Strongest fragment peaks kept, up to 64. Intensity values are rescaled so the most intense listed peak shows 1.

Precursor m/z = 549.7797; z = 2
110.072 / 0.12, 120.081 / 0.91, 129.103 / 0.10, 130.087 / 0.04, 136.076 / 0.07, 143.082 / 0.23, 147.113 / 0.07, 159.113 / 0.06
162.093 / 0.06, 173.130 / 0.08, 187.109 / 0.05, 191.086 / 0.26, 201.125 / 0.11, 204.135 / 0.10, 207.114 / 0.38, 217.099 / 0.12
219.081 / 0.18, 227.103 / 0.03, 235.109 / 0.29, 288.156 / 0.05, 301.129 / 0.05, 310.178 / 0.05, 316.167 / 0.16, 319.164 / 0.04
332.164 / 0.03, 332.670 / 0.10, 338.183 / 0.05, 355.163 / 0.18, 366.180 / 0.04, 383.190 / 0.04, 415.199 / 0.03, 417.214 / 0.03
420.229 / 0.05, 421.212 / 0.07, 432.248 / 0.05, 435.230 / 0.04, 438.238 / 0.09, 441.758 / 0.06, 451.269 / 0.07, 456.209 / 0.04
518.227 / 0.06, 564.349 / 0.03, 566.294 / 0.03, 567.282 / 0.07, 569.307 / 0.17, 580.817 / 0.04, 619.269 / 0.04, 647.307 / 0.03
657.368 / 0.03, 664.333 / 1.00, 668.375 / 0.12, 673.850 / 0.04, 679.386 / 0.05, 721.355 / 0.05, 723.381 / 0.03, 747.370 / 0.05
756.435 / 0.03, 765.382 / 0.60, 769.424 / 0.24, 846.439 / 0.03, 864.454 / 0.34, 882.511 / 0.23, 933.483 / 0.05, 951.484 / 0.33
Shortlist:
#1 FSVTPEQYK (very strong)
Monoisotopic mass: 1097.5393 Da | Precursor error: +5.0 ppm | Explained intensity: 69% | Backbone bonds with an ion: 8 of 8 | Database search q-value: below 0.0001 | Protein match: Chaperone protein HtpG (htpG, A0A4P6HHB8) | Residues: 229-237
Fragment annotation:
110.072 / 0.12 <?>, 120.081 / 0.91 <F immonium>, 129.103 / 0.10 <y1-H2O>, 130.087 / 0.04 <y1-NH3>, 136.076 / 0.07 <Y immonium>, 143.082 / 0.23 <?>, 147.113 / 0.07 <y1>, 159.113 / 0.06 <int SV-CO>
162.093 / 0.06 <?>, 173.130 / 0.08 <int VT-CO>, 187.109 / 0.05 <int SV>, 191.086 / 0.26 <?>, 201.125 / 0.11 <int VT>, 204.135 / 0.10 <?>, 207.114 / 0.38 <a2>, 217.099 / 0.12 <b2-H2O>
219.081 / 0.18 <?>, 227.103 / 0.03 <int PE>, 235.109 / 0.29 <b2>, 288.156 / 0.05 <int SVT>, 301.129 / 0.05 <?>, 310.178 / 0.05 <y2>, 316.167 / 0.16 <b3-H2O>, 319.164 / 0.04 <?>
332.164 / 0.03 <?>, 332.670 / 0.10 <y5++>, 338.183 / 0.05 <?>, 355.163 / 0.18 <int PEQ>, 366.180 / 0.04 <?>, 383.190 / 0.04 <?>, 415.199 / 0.03 <?>, 417.214 / 0.03 <b4-H2O>
420.229 / 0.05 <y3-H2O>, 421.212 / 0.07 <y3-NH3>, 432.248 / 0.05 <?>, 435.230 / 0.04 <b4>, 438.238 / 0.09 <y3>, 441.758 / 0.06 <?>, 451.269 / 0.07 <?>, 456.209 / 0.04 <int TPEQ>
518.227 / 0.06 <int PEQY>, 564.349 / 0.03 <?>, 566.294 / 0.03 <?>, 567.282 / 0.07 <y4>, 569.307 / 0.17 <?>, 580.817 / 0.04 <?>, 619.269 / 0.04 <?>, 647.307 / 0.03 <y5-NH3>
657.368 / 0.03 <?>, 664.333 / 1.00 <y5>, 668.375 / 0.12 <?>, 673.850 / 0.04 <?>, 679.386 / 0.05 <?>, 721.355 / 0.05 <?>, 723.381 / 0.03 <?>, 747.370 / 0.05 <y6-H2O>
756.435 / 0.03 <?>, 765.382 / 0.60 <y6>, 769.424 / 0.24 <?>, 846.439 / 0.03 <y7-H2O>, 864.454 / 0.34 <y7>, 882.511 / 0.23 <?>, 933.483 / 0.05 <?>, 951.484 / 0.33 <y8>

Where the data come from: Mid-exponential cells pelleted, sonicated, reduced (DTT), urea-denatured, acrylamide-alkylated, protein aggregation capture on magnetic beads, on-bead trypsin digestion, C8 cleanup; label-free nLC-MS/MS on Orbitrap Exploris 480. Sample conditions: material: cells; genotype: wild type; treatment: electron donor: methanol; dose: 20 mM; medium: sulfate basal medium with cobalt and vitamin B12; time: mid-exponential phase. enzyme=trypsin. Spectra from Orbitrap Exploris 480, fragmentation method HCD.